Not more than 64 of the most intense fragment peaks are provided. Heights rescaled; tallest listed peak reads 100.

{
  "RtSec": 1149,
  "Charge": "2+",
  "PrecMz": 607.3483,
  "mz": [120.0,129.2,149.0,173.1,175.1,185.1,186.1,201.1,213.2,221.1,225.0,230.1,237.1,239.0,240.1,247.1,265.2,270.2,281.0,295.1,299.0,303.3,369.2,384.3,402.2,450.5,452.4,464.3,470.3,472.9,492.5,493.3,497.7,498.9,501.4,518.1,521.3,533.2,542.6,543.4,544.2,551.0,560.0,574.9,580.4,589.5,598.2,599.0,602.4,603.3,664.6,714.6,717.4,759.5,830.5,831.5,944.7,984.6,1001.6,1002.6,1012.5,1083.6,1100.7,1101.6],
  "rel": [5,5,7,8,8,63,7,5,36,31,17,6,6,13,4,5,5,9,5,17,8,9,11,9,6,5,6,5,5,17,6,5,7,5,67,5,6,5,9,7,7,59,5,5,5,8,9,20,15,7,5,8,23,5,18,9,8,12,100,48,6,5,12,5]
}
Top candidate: IVGNLDEAVKR [near certain]
Chemical formula: C52H92N16O17 | Monoisotopic mass: 1212.6826 Da | Precursor error: -0.5 ppm | Protein match: LUD domain-containing protein (Ccel_2993, B8I8V5) | Position in protein: 142-152 | Species: Ruminiclostridium cellulolyticum | Neutral mass: 1212.682 Da | Residues the ladder does not order: E7-A8
Interpreted peaks: 175.1 y1, 185.1 a2, 213.2 b2, 270.2 b3, 303.3 y2, 384.3 b4, 402.2 y3, 472.9 y8²⁺, 501.4 y9²⁺, 551.0 y10²⁺, 598.2 p-H2O²⁺, 602.4 y5, 603.3 y5 13C, 717.4 y6, 830.5 y7, 831.5 y7 13C, 944.7 y8, 984.6 y9-NH3, 1001.6 y9, 1002.6 y9 13C, 1083.6 y10-NH3, 1100.7 y10, 1101.6 y10 13C

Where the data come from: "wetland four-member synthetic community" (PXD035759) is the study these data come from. Recorded for this sample: organism: Ruminiclostridium cellulolyticum + Desulfovibrio vulgaris + Methanospirillum hungatei + Methanosaeta concilii; strain: H10 + Hildenborough + JF-1 + GP6; material: cells (quad-culture cell pellet); medium: modified VM medium with 10 g/L cellulose. Digestion protease: trypsin. Setup: LTQ Orbitrap Elite, HCD. MS2 resolution: low (0.5 m/z tolerance).